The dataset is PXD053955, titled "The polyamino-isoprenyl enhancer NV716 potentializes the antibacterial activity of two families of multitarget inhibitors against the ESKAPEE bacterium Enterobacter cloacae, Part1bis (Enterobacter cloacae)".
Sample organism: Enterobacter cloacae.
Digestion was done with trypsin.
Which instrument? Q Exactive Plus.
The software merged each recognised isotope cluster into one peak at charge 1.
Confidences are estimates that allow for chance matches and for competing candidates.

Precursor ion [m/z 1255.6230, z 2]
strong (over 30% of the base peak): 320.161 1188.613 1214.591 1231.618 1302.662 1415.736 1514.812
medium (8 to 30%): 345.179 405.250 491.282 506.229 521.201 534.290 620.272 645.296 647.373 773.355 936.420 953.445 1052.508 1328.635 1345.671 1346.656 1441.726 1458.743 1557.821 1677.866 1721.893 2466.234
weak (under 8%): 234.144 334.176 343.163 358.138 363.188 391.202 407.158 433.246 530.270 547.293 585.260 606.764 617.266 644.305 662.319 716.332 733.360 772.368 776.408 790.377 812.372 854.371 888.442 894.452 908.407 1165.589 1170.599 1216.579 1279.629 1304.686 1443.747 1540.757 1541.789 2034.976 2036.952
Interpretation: VGYINDQYVLNPTQEELK[+43.0058]ESK
Estimated probability: 0.90
Modifications: carbamylation on K18 | Chemical formula: C110H172N28O39 | Theoretical neutral mass: 2509.2336 Da | Precursor error: -0.9 ppm | Share of listed intensity explained: 55% | Bond coverage: 14 of 20 | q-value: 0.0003 | Protein: Polyribonucleotide nucleotidyltransferase (pnp, A0ABD0BLY5) | Observed mass: 2509.231 Da | Order taken from the database: V1-Y3, P12-E15, S20-K21
What each peak is: 234.144 -> y2 | 363.188 -> y3 | 534.290 -> y4 | 647.373 -> y5 | 776.408 -> y6 | 1231.618 -> y10 | 1345.671 -> y11 | 1458.743 -> y12 | 1557.821 -> y13 | 320.161 -> b3 | 433.246 -> b4 | 547.293 -> b5 | 662.319 -> b6 | 790.377 -> b7 | 953.445 -> b8 | 1052.508 -> b9 | 1165.589 -> b10 | 1279.629 -> b11 | 345.179 -> y3-H2O | 888.442 -> y7-NH3 | 1214.591 -> y10-NH3 | 1328.635 -> y11-NH3 | 1441.726 -> y12-NH3 | 530.270 -> b5-NH3 | 644.305 -> b6-H2O | 645.296 -> b6-NH3 | 772.368 -> b7-H2O | 773.355 -> b7-NH3 | 936.420 -> b8-NH3 | 405.250 -> a4 | 334.176 -> GYI internal | 343.163 -> IND internal | 358.138 -> NDQ internal | 391.202 -> YIN internal | 407.158 -> DQY internal | 506.229 -> YIND internal | 521.201 -> NDQY internal